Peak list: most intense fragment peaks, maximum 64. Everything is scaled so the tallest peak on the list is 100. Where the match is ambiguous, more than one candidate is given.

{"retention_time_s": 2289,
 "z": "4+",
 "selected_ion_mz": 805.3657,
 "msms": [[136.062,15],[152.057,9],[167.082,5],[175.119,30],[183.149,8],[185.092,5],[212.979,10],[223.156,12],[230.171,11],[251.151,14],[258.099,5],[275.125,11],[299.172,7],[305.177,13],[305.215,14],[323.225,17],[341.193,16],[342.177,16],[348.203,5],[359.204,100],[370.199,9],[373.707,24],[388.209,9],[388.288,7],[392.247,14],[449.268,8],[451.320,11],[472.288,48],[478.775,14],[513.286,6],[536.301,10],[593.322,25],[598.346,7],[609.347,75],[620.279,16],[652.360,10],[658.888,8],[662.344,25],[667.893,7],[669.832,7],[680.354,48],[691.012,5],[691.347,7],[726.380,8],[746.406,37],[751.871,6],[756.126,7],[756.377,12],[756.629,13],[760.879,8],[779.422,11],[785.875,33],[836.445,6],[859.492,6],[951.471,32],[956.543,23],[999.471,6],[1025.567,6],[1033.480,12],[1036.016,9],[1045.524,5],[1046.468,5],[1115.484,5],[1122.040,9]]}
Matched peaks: 175.119 -> y1, 359.204 -> y3, 472.288 -> y4, 609.347 -> y5, 305.177 -> y5²⁺, 746.406 -> y6, 373.707 -> y6²⁺, 859.492 -> y7, 956.543 -> y8, 478.775 -> y8²⁺, 392.247 -> b1, 449.268 -> b2, 536.301 -> b3, 593.322 -> b4, 680.354 -> b5, 779.422 -> b6, 836.445 -> b7, 951.471 -> b8, 341.193 -> y3-H2O, 342.177 -> y3-NH3, 1025.567 -> y9-H3PO4, 513.286 -> y9-H3PO4²⁺, 726.380 -> y13-H3PO4²⁺, 662.344 -> b5-H2O, 785.875 -> b14-H3PO4²⁺, 652.360 -> a5, 167.082 -> internal SP-H2O, 185.092 -> internal SP, 223.156 -> internal IH-CO, 251.151 -> internal IH, 275.125 -> internal HH, 348.203 -> internal PIH, 388.209 -> internal IHH, 598.346 -> internal PIHHI, 305.215 -> intact tag
Peptide matches:
1. (tmtpro)-SGSGSVGN(deam)GS(ph)SRYSPSQNS(ph)PIHHIPSR isolated at M+1 [90%]
Mods: a TMTpro tag on the N-terminus, deamidation on N8, phosphorylation on S10 and phosphorylation on S19
Formula: C121[13C]7H204N40[15N]2O51P2
Calculated mass: 3216.4311 Da
Explained intensity: 74%
Bonds covered: 15 of 26
Protein: Bcl-2-associated transcription factor 1 (Bclaf1, Q8K019)
Order taken from the database: G9-S19, P25-S26

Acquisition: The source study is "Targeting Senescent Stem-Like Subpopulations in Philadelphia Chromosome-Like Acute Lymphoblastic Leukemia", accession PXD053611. Sample organism: Mus musculus. Sample conditions: run type: fraction series; material: leukemia cells from xenograft; health: CRLF2-rearranged Ph-like B-cell acute lymphoblastic leukemia; treatment: ruxolitinib in vivo; extract: TiO2 phosphopeptide enrichment; mixed channels: ruxolitinib 0, 3, 7, 28, 56 days in two xenograft models; fraction: 13. The proteins underwent trypsin digestion. Fragmentation was carried out by HCD, with Q Exactive HF as the instrument.